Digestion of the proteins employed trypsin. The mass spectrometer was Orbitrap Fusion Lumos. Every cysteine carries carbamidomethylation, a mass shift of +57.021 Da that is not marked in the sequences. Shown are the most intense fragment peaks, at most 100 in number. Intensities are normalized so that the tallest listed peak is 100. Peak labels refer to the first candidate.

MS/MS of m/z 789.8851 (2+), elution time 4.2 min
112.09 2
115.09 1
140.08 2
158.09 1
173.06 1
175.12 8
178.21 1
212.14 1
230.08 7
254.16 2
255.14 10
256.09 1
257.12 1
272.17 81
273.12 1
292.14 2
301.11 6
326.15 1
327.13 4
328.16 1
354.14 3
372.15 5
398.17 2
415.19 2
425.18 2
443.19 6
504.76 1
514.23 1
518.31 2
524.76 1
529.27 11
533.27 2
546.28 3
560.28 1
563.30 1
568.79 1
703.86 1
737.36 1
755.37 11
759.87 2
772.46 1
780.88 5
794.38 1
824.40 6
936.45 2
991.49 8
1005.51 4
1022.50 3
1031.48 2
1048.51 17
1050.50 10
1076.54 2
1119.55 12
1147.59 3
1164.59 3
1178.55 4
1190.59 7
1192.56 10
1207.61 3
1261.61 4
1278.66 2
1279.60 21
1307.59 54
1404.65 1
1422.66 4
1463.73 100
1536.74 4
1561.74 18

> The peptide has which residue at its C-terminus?
Residue: arginine (R).

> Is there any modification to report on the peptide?
Modifications to report: none.

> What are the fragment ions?
y(1) (175.12), y(2) (272.17), y(4) (529.27), y(6) (755.37), y(8)++ (504.76), y(9)++ (533.27), y(10)++ (568.79), y(11) (1207.61), y(12) (1278.66), y(14)++ (703.86), y(15) (1463.73), b(2) (173.06), b(3) (230.08), b(4) (301.11), b(5) (372.15), b(6) (443.19), b(7) (514.23), b(10) (824.40), b(12) (1050.50), b(13) (1178.55), b(14) (1307.59), b(15) (1404.65), y(1)-NH3 (158.09), y(2)-H2O (254.16), y(2)-NH3 (255.14), y(6)-H2O (737.36), y(8)-NH3 (991.49), y(9)-NH3 (1048.51), y(9)-NH3++ (524.76), y(10)-NH3 (1119.55), y(10)-NH3++ (560.28), y(11)-NH3 (1190.59), b(5)-H2O (354.14), b(6)-H2O (425.18), a(4) (273.12), a(6) (415.19), a(12) (1022.50), a(14) (1279.60), parent-H2O++ (780.88), internal GGAA (257.12), immonium R-NH3 (112.09)

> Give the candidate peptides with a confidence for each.
DGGAAAAGPRPEQEPR
Confidence in the match: confident

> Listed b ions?
b2, b3, b4, b5, b6, b7, b10, b12, b13, b14 and b15.

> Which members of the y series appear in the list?
y1, y2, y4, y6, y8, y9, y10, y11, y12, y14 and y15.

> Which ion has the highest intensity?
m/z 1463.73 is due to y(15), that is, the last 15 residues (GGAAAAGPRPEQEPR), charge 1+.

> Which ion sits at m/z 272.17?
The peak at m/z 272.17 comes from y(2), that is, the last 2 residues (PR), charge 1+.